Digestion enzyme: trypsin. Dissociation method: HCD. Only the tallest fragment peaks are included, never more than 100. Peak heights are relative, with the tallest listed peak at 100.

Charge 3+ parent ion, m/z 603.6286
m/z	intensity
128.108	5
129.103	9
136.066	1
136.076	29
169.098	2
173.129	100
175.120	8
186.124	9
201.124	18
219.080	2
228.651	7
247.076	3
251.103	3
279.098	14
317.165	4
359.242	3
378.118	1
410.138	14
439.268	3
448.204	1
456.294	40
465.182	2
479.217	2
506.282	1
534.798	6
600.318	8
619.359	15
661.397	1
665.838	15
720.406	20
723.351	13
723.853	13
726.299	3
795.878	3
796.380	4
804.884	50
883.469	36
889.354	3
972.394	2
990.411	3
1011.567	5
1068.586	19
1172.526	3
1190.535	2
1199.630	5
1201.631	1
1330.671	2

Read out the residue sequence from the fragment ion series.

Precursor (3+) at m/z 603.6286: neutral mass 1807.864 Da.

Take water plus a proton (19.018) as the start and read the y series from the C-terminus:
y1 175.120: +156.102 = R
y3 359.242: +184.122 = tentatively A + L/I, order unknown
y4 456.294: +97.052 = P
y5 619.359: +163.065 = Y
y6 720.406: +101.047 = T
y7 883.469: +163.063 = Y
y8 1011.567: +128.098 = K
y9 1068.586: +57.019 = G
y10 1199.630: +131.044 = M
y11 1330.671: +131.041 = M
Between the last y ion and the whole peptide (MH+): 478.20 = an unresolved gap

b series, N-terminal end first, starting from the mass of a proton (1.007):
b2 201.124: +200.117 = tentatively L/I + S, or T + V, order unknown
b4 479.217: +278.093 = tentatively D + Y, or F + M, or M + M(+15.99), order unknown
b(n) 1190.535: +711.318 = an unresolved gap

Reading, N- to C-terminus: [200.117][278.093]MMGKYTYP[184.122]R (unresolved stretches are given as masses).

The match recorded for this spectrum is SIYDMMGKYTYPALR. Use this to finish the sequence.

200.117 = SI (calculated 200.116)
278.093 = YD (calculated 278.090)
184.122 = AL (calculated 184.121)
Whole peptide: calculated 1807.864 Da, measured 1807.864.

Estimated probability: 99%
Annotated peaks: 136.076 -> imm Y | 169.098 -> int. PA | 173.129 -> a2 | 175.120 -> y1 | 186.124 -> int. GK | 201.124 -> b2 | 219.080 -> int. DM-CO | 228.651 -> y4++ | 247.076 -> int. DM | 251.103 -> int. YD-CO | 279.098 -> int. YD | 317.165 -> int. MGK | 359.242 -> y3 | 378.118 -> int. DMM | 410.138 -> int. YDM | 439.268 -> y4-NH3 | 448.204 -> int. MMGK | 456.294 -> y4 | 479.217 -> b4 | 506.282 -> y8++ | 534.798 -> y9++ | 600.318 -> y10++ | 619.359 -> y5 | 665.838 -> y11++ | 720.406 -> y6 | 723.351 -> y12++ | 723.853 -> y12++ 13C | 795.878 -> y13-H2O++ | 796.380 -> y13-H2O++ 13C | 804.884 -> y13++ | 883.469 -> y7 | 1011.567 -> y8 | 1068.586 -> y9 | 1172.526 -> b10-H2O | 1190.535 -> b10 | 1199.630 -> y10 | 1330.671 -> y11